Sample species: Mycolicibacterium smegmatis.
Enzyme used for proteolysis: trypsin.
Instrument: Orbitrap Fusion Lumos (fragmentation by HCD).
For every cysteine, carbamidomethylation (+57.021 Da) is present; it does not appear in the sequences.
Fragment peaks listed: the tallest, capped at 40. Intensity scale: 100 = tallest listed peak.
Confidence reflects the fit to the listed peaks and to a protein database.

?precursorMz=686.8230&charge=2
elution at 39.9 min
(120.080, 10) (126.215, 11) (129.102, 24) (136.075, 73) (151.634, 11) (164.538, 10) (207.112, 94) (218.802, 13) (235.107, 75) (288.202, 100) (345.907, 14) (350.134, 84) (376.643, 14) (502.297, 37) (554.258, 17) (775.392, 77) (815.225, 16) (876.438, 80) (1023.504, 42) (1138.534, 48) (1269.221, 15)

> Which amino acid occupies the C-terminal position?
R, arginine.

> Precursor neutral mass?
1371.631 Da, i.e. (m/z − 1.00728) × 2.

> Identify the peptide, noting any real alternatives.
YADFTSADVDIR
Assignment confidence: 99%

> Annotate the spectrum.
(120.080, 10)[imm. F] (126.215, 11)[unknown] (129.102, 24)[unknown] (136.075, 73)[imm. Y] (151.634, 11)[unknown] (164.538, 10)[unknown] (207.112, 94)[a2] (218.802, 13)[unknown] (235.107, 75)[b2] (288.202, 100)[y2] (345.907, 14)[unknown] (350.134, 84)[b3] (376.643, 14)[unknown] (502.297, 37)[y4] (554.258, 17)[unknown] (775.392, 77)[y7] (815.225, 16)[unknown] (876.438, 80)[y8] (1023.504, 42)[y9] (1138.534, 48)[y10] (1269.221, 15)[unknown]

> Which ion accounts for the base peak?
That's y2 at m/z 288.202, in other words the last 2 residues (IR), charge 1+.

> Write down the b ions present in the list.
b2 and b3.

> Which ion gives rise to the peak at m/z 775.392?
m/z 775.392 is due to y7, that is, the last 7 residues (SADVDIR), charge 1+.